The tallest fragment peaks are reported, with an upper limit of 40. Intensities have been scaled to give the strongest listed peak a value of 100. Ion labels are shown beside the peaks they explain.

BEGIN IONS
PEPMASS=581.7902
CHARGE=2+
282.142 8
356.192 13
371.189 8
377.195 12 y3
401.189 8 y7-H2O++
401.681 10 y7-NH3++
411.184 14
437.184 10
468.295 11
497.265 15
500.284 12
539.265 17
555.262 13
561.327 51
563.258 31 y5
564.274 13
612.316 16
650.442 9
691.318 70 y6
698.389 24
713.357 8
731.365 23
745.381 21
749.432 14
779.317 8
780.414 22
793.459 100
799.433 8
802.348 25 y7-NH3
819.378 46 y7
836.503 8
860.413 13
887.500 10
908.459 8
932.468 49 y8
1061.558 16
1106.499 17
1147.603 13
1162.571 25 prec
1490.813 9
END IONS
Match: VMLQQGEAMR
Probability correct: 99%
Elemental formula: C47H83N15O15S2
Monoisotopic mass: 1161.5634 Da
Intensity explained: 34%
Backbone bonds with an ion: 5 of 9
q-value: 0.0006
Protein match: RanBP-type and C3HC4-type zinc finger-containing protein 1 (RBCK1, Q9BYM8)
Species: Homo sapiens
Measured neutral mass: 1161.566 Da
Order not fixed by the main ion series: V1-M2, G6-E7, A8-R10

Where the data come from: The analysed material came from Homo sapiens. Protease: trypsin. Acquired on timsTOF Pro. Charge deconvolution was applied to those fragments whose charge was readable.